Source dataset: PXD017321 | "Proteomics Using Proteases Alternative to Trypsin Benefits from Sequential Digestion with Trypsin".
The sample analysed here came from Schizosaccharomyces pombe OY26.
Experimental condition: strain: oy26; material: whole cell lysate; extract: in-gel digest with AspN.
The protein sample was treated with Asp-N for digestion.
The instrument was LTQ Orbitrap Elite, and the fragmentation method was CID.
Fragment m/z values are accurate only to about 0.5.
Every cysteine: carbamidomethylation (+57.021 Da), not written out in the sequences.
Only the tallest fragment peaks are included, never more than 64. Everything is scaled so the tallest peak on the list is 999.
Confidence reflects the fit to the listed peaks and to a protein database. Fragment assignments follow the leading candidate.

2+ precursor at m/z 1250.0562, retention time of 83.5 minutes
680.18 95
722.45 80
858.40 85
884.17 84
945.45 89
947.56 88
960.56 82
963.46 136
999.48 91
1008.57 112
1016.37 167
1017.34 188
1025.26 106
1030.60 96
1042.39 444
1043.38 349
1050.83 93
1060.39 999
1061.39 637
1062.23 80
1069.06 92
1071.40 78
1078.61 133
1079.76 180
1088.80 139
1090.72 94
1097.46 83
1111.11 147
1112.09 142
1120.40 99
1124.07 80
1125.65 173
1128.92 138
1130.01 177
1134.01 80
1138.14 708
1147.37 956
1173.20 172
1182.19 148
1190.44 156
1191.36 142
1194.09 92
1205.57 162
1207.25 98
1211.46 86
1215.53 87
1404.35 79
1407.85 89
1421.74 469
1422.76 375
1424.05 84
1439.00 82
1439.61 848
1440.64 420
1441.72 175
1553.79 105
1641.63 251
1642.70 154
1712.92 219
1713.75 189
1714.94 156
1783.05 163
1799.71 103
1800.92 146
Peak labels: 858.40 is y9; 1078.61 is y11 +GY; 1439.61 is y14 +PTY; 1111.11 is y22^2; 947.56 is b9; 1060.39 is b10 +L; 1421.74 is b13 +PTY; 1641.63 is b15 +GY; 1712.92 is b16 +A; 1799.71 is b17 +S; 1147.37 is b22^2; 1042.39 is b10-H2O; 1404.35 is b13-NH3; 1043.38 is b10-H2O iso1; 1061.39 is b10 iso1; 1422.76 is b13 iso1; 1440.64 is y14 iso1; 1642.70 is b15 iso1; 1713.75 is b16 iso1
Leading candidate: DYASGTNHTLPTYGYASSYSGVST
Match probability: 99%
Formula: C109H155N27O41 | Intensity explained: 54% | Backbone bonds with an ion: 8 of 23 | Protein match: Histidinol dehydrogenase (his2, Q9P777) | Residues: 369-392 | Protein's organism: Schizosaccharomyces pombe